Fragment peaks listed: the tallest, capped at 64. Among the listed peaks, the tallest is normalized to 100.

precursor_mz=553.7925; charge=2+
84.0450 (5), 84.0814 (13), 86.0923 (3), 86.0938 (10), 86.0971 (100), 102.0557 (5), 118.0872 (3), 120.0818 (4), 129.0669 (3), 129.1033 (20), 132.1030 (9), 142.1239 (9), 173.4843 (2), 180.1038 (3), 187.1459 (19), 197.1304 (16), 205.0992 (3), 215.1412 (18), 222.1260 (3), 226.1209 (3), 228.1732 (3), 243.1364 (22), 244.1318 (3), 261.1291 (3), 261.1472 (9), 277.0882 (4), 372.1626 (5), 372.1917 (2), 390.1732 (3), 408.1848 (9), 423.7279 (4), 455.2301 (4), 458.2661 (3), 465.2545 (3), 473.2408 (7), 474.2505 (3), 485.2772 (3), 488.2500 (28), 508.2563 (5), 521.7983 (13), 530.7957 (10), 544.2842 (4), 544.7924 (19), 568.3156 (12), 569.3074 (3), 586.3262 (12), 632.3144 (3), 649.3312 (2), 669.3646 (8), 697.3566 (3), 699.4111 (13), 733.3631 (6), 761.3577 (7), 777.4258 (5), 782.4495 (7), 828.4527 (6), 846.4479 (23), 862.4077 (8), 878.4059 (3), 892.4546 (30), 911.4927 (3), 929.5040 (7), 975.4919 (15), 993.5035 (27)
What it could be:
1. ITDKQLM[+15.9949]EI | firm
Calculated mass: 1105.5689 Da; Precursor error: +1.4 ppm; Cleavages seen: 8 of 8; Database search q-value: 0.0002; From protein: E3 ubiquitin-protein ligase HUWE1 (HUWE1, Q7Z6Z7); Organism: Homo sapiens; Measured neutral mass: 1105.570 Da; Order taken from the database: none
Matched peaks: 84.0450 (immonium E-H2O) | 84.0814 (immonium K-NH3) | 86.0971 (immonium L/I) | 102.0557 (immonium E) | 132.1030 (y1) | 187.1459 (a2) | 197.1304 (b2-H2O) | 215.1412 (b2) | 243.1364 (y2-H2O) | 244.1318 (int(DK)) | 261.1291 (int(LM[+15.9949])) | 261.1472 (y2) | 277.0882 (int(M[+15.9949]E)) | 372.1917 (int(DKQ)) | 390.1732 (y3-H2O) | 408.1848 (y3) | 423.7279 (b7++) | 458.2661 (b4) | 473.2408 (int(TDKQ)) | 485.2772 (int(DKQL)) | 488.2500 (b8++) | 521.7983 (p-CH4SO++) | 544.7924 (p-H2O++) | 568.3156 (b5-H2O) | 586.3262 (b5) | 649.3312 (y5) | 699.4111 (b6) | 777.4258 (y6) | 782.4495 (b7-CH4SO) | 828.4527 (y7-CH4SO) | 846.4479 (b7) | 892.4546 (y7) | 911.4927 (b8-CH4SO) | 929.5040 (y8-CH4SO) | 975.4919 (b8) | 993.5035 (y8)

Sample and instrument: Biological source: Homo sapiens. Experimental condition: run type: fraction series; strain: SK-N-MC expressing HLA-A*02:01; material: cells; health: Ewing sarcoma; treatment: interferon gamma; dose: 100 IU/mL; time: 24 h; extract: HLA class I peptides (bb7.2 immunoprecipitation); fraction: 2. Protease: none. Tandem mass spectra were obtained on Orbitrap Fusion by means of HCD fragmentation.